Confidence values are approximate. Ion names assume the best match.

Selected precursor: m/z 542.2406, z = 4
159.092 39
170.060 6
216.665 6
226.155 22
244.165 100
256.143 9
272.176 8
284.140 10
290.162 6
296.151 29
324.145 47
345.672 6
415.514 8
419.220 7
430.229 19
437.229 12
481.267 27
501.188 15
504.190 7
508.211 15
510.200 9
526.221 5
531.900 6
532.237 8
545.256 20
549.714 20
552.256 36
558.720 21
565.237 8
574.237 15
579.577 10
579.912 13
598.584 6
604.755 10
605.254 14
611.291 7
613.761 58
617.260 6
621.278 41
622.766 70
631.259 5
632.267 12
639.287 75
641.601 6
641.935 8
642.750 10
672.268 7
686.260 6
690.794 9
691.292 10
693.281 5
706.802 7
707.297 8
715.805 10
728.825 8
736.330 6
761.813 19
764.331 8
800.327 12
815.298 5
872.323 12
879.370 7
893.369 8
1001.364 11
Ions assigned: no ion series assigned
First choice: not identified
Measured neutral mass: 2164.933 Da

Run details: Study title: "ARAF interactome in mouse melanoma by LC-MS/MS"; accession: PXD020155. Species: Mus musculus. The sample: strain: NRAS-mutated mouse melanoma cells; material: cultured melanoma cells; medium: HAM F-12 with 10% fetal bovine serum; extract: anti-ARAF immunoprecipitation, on-bead tryptic digest. The digesting enzyme was trypsin. Measured on Q Exactive HF-X (HCD).